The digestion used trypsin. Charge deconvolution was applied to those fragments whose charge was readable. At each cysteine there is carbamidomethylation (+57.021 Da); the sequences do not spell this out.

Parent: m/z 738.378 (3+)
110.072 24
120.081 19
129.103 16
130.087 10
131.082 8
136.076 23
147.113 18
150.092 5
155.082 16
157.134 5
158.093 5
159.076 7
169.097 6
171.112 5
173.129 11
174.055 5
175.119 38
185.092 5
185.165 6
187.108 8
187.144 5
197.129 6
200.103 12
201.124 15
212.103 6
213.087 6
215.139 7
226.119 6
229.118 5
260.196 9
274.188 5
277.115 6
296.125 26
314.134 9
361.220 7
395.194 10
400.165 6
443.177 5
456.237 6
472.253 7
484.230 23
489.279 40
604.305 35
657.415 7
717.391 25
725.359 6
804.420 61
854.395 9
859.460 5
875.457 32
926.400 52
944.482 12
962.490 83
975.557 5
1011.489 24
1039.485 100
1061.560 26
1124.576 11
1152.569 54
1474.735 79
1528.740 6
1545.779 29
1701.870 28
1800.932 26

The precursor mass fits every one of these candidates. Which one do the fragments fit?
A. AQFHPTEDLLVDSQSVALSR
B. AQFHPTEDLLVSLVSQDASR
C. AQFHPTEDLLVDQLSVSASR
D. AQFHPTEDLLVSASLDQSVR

D; AQFHPTEDLLVSASLDQSVR. Per candidate, the matched b and y ions number 8 for A, 9 for B, 9 for C and 15 for D.

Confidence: very high, 99%
Interpreted peaks: 175.119 y1 | 274.188 y2 | 361.220 y3 | 489.279 y4 | 604.305 y5 | 717.391 y6 | 804.420 y7 | 875.457 y8 | 962.490 y9 | 1061.560 y10 | 200.103 b2 | 484.230 b4 | 926.400 b8 | 1039.485 b9 | 1152.569 b10 | 158.093 y1-NH3 | 472.253 y4-NH3 | 944.482 y9-H2O | 1011.489 b19-NH3++ | 456.237 a4 | 1124.576 a10 | 131.082 internal SA-CO | 159.076 internal SA | 169.097 internal VS-H2O | 173.129 internal SL-CO | 187.108 internal VS | 201.124 internal SL | 229.118 internal DL | 443.177 internal PTED | 110.072 imm H | 120.081 imm F